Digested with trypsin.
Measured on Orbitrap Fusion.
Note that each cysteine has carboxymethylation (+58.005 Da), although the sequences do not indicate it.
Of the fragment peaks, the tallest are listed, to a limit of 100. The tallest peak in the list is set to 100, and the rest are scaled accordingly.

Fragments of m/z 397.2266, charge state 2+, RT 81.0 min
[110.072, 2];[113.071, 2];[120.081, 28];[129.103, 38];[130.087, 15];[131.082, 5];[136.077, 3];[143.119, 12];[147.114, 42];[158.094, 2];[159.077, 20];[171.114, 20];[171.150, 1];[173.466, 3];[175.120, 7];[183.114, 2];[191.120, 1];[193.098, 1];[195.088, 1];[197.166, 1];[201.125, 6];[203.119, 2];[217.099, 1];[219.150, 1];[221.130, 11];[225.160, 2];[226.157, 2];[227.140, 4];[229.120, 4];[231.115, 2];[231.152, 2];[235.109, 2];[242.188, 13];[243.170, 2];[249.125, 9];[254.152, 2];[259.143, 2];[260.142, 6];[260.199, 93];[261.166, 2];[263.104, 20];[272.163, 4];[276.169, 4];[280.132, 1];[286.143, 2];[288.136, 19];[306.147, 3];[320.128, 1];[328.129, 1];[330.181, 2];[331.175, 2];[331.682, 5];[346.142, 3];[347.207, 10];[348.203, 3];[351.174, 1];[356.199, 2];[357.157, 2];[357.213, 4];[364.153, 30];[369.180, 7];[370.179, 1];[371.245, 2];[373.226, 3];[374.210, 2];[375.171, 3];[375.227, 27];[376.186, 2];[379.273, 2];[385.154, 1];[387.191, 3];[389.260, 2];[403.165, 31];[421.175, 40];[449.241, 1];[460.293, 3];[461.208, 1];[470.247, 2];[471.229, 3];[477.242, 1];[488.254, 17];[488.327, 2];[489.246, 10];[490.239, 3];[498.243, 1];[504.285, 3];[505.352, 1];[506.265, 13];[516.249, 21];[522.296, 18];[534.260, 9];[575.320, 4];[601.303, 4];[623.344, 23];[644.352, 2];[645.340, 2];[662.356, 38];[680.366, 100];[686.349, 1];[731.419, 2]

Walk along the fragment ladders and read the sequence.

Given a precursor m/z of 397.2266 and a charge of 2+, the neutral mass equals 792.439 Da.

With water plus a proton (19.018) as the starting point, the y ladder from the C-terminus reads:
y1 147.114: +128.096 = K
y2 260.199: +113.085 = L/I
y3 375.227: +115.028 = D
y4 522.296: +147.069 = F
y5 623.344: +101.048 = T
y6 680.366: +57.022 = G
MH+ exceeds the last y ion by 113.08, corresponding to L/I

b series (read from the N-terminus; start 1.007, a proton):
b2 171.114: +170.107 = a gap that may be A + V, or G + L/I (this step gives no order)
b3 272.163: +101.049 = T
b5 534.260: +262.097 = a gap that may be D + F, or M + M (this step gives no order)
Gap between the last b ion and the whole peptide (MH+, less water): 241.18 = a gap that may be K + L/I (this step gives no order)

It matches IGTFDLK, which is 792.438 Da by calculation. The steps do not tell L from I, so the letters chosen there are not shown by the ladders.

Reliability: 99%
Interpreted peaks:
680.366  y6
260.199  y2
147.114  y1
421.175  GTFD internal
662.356  y6-18
129.103  y1-18
364.153  TFD internal
120.081  F immonium
375.227  y3
623.344  y5
516.249  b5-18
159.077  GT internal
263.104  FD internal
171.114  b2
288.136  GTF-18 internal
522.296  y4
130.087  y1-17
242.188  y2-18
506.265  a5
143.119  a2
221.130  TF-28 internal
534.260  b5
249.125  TF internal
201.125  DL-28 internal
331.682  y6-18(2+)
131.082  GT-28 internal
272.163  b3
357.213  y3-18
229.120  DL internal
306.147  GTF internal
346.142  TFD-18 internal
504.285  y4-18
254.152  b3-18
376.186  FDL internal
231.115  TF-18 internal
235.109  FD-28 internal
243.170  y2-17